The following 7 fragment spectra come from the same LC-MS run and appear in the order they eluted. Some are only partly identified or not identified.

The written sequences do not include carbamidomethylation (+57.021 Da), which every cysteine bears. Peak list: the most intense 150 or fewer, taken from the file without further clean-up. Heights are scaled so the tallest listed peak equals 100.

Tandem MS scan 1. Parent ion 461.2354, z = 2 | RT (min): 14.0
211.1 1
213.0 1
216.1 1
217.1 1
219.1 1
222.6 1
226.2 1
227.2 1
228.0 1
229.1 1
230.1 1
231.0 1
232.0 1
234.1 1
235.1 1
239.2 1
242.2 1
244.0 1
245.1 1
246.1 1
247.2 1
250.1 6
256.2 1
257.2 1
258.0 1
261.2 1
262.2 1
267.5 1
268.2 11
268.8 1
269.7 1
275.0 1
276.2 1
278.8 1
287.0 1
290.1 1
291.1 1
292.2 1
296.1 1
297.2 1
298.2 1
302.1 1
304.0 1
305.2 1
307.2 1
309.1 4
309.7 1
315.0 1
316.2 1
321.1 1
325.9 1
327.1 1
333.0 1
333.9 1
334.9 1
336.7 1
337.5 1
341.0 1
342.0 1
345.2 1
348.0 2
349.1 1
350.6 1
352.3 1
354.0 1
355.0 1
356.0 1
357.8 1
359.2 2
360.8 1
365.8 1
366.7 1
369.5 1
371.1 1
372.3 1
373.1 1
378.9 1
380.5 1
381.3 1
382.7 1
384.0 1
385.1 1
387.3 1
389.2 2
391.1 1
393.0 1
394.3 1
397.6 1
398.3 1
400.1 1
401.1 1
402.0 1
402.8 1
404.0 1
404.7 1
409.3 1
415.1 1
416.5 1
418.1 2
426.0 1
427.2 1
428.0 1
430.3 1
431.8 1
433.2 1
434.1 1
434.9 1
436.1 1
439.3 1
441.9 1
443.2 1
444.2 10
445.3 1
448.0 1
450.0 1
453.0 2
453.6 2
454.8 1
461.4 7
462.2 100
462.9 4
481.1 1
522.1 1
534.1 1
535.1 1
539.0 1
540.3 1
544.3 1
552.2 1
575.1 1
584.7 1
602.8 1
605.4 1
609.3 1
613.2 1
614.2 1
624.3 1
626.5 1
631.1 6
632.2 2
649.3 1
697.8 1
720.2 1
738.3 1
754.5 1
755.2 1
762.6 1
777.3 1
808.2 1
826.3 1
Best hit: no confident match
Precursor neutral mass: 920.456 Da

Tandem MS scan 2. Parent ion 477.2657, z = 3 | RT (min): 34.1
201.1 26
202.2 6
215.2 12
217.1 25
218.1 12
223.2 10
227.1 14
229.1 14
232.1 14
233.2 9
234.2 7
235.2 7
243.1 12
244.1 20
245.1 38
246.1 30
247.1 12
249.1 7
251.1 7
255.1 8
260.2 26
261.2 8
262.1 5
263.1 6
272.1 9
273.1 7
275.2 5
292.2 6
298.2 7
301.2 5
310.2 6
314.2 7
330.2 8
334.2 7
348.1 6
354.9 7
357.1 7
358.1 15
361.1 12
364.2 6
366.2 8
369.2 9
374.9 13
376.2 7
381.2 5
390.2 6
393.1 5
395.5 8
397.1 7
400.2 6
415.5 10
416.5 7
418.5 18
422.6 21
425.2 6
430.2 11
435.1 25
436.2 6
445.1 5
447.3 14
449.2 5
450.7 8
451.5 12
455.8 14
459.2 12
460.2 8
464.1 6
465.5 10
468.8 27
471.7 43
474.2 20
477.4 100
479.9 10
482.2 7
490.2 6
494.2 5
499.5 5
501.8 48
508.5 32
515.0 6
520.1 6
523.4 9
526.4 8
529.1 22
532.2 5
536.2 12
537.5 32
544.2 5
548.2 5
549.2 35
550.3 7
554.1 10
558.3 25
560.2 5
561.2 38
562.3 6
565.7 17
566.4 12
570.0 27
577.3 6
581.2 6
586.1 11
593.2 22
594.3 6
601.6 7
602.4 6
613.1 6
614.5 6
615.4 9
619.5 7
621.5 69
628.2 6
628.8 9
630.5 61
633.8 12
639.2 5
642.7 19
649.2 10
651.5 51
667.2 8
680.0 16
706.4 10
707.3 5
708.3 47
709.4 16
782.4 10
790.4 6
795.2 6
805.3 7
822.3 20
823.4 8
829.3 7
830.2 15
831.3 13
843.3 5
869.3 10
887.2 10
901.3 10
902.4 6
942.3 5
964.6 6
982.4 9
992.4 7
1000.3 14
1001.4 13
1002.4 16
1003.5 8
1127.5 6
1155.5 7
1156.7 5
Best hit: KYSDFIRYPIK - probable
Precursor neutral mass: 1428.775 Da | Order taken from the database: I6-R7, I10-K11
Marked peaks:
  651.5 y10++
  471.7 p-H2O+++
  537.5 b8++
  570.0 y9++
  468.8 y7++
  260.2 y2+
  455.8 b7++
  586.1 b9++
  526.4 y8++
  395.5 y6++
  357.1 y3+
  292.2 b2+
  275.2 b2-NH3+
  494.2 b4+

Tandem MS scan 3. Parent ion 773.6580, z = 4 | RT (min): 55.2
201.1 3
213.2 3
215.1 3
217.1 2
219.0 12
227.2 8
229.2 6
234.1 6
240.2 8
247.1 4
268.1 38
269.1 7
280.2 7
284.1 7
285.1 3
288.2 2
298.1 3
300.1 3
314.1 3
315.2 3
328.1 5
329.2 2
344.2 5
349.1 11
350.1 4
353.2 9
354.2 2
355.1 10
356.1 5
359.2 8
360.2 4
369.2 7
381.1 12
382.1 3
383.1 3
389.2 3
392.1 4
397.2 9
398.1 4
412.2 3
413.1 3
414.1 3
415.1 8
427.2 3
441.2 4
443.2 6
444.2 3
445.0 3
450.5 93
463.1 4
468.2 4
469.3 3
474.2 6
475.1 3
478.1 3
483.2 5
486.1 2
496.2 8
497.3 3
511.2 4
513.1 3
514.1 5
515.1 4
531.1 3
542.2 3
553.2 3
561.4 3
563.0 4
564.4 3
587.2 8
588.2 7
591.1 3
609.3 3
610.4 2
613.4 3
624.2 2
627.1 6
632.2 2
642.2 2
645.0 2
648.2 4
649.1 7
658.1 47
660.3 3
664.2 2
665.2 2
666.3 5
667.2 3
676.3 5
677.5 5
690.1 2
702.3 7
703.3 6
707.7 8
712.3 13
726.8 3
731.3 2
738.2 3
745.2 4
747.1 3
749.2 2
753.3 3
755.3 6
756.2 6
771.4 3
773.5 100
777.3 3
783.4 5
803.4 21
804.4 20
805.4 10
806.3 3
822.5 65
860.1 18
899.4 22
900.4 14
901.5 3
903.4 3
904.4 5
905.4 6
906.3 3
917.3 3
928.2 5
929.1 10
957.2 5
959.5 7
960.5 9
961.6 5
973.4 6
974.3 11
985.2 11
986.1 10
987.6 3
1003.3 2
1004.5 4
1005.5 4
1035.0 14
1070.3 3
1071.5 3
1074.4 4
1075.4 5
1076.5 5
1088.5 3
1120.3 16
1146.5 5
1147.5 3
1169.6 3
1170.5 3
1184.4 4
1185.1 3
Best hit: no confident match
Precursor neutral mass: 3090.603 Da

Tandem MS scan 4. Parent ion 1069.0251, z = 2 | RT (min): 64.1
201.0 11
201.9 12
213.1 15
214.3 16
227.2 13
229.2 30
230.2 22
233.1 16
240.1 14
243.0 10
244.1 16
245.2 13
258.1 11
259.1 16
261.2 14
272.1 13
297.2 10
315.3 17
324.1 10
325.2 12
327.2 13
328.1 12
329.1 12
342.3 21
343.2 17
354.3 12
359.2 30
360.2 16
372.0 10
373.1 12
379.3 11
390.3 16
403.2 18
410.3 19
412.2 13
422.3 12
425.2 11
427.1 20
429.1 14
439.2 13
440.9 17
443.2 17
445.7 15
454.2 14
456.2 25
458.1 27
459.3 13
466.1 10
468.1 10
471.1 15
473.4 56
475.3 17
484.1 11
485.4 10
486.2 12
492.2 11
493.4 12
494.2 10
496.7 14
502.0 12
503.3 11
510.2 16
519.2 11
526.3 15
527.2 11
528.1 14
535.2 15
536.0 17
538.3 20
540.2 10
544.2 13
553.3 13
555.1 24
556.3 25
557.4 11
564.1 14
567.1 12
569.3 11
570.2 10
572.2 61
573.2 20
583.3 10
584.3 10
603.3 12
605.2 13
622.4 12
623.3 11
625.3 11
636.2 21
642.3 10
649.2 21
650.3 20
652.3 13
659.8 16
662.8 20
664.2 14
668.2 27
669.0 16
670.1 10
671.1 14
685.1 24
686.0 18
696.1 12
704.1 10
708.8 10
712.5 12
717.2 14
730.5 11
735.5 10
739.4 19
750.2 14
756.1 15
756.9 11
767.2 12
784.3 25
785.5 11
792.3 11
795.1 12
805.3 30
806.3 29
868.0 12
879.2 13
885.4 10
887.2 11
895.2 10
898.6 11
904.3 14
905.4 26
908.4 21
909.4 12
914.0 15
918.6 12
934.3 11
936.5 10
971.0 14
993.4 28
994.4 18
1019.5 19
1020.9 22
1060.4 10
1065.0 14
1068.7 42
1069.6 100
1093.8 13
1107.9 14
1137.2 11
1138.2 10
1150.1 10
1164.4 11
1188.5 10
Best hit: none found
Precursor neutral mass: 2136.036 Da

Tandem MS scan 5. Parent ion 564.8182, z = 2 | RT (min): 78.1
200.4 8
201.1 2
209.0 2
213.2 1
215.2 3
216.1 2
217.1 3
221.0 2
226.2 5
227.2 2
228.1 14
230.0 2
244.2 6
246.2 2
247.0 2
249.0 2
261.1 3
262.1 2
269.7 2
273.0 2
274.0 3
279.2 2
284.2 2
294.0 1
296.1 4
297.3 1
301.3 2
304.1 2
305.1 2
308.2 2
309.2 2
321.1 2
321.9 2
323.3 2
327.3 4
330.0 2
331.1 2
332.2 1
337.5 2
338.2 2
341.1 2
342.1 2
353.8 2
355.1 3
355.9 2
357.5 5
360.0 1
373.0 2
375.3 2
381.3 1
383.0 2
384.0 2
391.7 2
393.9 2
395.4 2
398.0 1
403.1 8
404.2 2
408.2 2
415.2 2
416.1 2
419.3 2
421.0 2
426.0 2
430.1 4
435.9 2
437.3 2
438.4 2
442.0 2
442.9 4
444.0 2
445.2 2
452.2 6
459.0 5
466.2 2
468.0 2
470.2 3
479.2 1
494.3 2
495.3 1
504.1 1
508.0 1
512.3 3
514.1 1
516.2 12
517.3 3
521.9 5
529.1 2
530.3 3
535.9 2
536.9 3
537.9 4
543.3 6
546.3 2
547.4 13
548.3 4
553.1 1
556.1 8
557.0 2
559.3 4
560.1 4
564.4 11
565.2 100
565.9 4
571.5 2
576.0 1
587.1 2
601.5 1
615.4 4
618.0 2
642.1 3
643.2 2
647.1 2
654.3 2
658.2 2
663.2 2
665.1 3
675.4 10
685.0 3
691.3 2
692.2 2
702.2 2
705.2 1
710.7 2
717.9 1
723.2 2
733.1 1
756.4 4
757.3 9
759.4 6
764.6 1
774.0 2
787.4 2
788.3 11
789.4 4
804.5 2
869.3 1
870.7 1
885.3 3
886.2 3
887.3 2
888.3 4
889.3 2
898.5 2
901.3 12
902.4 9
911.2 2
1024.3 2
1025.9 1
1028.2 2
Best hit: no confident match
Precursor neutral mass: 1127.622 Da

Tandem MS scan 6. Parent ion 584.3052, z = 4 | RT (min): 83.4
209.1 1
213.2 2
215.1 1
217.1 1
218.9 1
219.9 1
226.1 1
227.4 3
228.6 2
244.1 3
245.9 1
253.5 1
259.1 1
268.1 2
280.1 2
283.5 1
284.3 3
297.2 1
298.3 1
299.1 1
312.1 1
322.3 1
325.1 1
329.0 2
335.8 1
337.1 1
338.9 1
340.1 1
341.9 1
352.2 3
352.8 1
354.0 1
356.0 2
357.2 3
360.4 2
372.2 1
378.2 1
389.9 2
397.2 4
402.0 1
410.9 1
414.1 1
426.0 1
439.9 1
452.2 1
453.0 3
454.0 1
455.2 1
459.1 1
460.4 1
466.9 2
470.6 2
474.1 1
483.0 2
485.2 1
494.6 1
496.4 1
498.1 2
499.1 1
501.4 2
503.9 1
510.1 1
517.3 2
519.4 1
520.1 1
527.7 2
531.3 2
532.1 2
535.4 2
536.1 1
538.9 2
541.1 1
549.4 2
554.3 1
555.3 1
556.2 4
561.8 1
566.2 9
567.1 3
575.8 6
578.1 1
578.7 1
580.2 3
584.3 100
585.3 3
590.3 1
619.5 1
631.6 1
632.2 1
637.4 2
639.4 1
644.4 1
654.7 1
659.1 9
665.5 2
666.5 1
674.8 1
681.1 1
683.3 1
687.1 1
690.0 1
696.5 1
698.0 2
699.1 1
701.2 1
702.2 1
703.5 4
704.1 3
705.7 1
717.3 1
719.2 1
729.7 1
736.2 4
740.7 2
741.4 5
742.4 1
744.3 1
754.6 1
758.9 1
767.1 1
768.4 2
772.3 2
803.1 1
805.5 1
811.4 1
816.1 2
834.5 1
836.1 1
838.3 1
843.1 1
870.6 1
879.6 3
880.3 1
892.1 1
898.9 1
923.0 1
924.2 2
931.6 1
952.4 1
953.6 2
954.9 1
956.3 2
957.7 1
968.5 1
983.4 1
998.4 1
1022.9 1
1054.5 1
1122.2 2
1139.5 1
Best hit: MDVINMSLGGPSGSTALKSVVDR - possible / LLDVHPQGAISFSGKFPDMFK - unlikely
The fragments do not clearly separate these candidates.
Precursor neutral mass: 2333.192 Da
Marked peaks (best match):
  659.1 y13++
  703.5 y6+
  704.1 b6+
  580.2 p-H2O++++
  352.2 y6++
  924.2 b19++

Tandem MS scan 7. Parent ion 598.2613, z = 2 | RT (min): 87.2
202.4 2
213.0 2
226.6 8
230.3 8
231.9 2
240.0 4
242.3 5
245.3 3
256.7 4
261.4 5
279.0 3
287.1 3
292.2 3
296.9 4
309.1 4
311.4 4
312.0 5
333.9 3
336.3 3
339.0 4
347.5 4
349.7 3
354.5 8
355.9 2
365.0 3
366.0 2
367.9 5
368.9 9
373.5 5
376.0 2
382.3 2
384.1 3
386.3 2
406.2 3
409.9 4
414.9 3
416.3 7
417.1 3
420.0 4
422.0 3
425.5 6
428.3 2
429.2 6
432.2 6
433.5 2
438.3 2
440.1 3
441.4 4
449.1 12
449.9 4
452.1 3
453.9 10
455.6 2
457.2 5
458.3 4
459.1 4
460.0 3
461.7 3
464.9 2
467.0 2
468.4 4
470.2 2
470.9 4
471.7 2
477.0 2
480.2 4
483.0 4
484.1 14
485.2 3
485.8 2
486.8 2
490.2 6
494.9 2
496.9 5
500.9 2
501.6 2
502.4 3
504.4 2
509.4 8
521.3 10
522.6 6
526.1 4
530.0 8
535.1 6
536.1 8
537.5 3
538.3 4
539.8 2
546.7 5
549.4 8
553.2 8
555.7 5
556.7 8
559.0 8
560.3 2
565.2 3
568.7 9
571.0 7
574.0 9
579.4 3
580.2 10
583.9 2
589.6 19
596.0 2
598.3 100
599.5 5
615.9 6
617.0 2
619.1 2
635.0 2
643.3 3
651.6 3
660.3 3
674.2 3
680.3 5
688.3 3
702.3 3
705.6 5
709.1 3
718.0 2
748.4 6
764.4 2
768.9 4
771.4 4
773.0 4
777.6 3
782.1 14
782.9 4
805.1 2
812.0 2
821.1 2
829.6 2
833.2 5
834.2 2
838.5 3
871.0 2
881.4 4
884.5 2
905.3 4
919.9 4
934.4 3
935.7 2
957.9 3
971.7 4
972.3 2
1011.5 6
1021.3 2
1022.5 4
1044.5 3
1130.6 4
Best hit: no peptide assigned
Precursor neutral mass: 1194.508 Da

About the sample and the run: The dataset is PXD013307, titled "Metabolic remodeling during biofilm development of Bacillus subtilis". The material is from Bacillus subtilis subsp. subtilis NCIB 3610 = ATCC 6051 = DSM 10. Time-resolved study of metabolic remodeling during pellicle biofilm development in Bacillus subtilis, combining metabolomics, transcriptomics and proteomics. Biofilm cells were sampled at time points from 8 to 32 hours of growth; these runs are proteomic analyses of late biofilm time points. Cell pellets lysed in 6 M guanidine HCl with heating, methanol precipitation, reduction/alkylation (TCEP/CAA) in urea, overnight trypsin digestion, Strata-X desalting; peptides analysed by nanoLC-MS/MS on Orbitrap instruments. The digestion used trypsin. Precursor fragmentation: HCD. Fragment tolerance: 0.5 m/z.